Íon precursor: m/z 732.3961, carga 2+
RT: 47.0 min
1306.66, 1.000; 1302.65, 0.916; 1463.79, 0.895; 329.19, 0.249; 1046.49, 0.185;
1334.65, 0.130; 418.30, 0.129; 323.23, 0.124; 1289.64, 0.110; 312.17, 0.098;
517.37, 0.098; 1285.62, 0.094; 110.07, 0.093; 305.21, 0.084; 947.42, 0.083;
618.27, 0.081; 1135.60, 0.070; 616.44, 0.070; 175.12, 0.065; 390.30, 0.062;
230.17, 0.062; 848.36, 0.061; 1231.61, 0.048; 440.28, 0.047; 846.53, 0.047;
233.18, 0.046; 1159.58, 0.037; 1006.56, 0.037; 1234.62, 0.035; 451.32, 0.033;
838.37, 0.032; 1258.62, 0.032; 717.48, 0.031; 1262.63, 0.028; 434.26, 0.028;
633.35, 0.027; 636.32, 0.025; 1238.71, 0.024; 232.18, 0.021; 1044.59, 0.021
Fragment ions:
175.12 → y1
329.19 → y3
618.27 → y5
848.36 → y7
947.42 → y8
1046.49 → y9
418.30 → b1
517.37 → b2
616.44 → b3
717.48 → b4
846.53 → b5
1006.56 → b6
1135.60 → b7
312.17 → y3-NH3
390.30 → a1
1463.79 → parent
305.21 → whole tag
Putative peptide: [TMTpro]-IVVTEC[Carbamidomethyl]EPGR
Match confidence: 99%
Modified residues: a TMTpro tag on the N-terminus and carbamidomethylation on C6; Mass error: +0.1 ppm; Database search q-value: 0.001; Protein: Calcium/calmodulin-dependent protein kinase kinase 2 (Camkk2, O88831); Precursor neutral mass: 1462.778 Da; Order not fixed by the main ion series: P8-G9

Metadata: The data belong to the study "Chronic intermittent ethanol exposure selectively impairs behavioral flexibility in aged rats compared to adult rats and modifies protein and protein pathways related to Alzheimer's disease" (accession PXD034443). Material from Rattus norvegicus was analysed. Recorded for this sample: material: hippocampus; time: aged (70 weeks old at start); tmt mix: ethanol gavage and water gavage rats; fraction: 22. Protein cleavage by trypsin. MS/MS acquired on Q Exactive HF.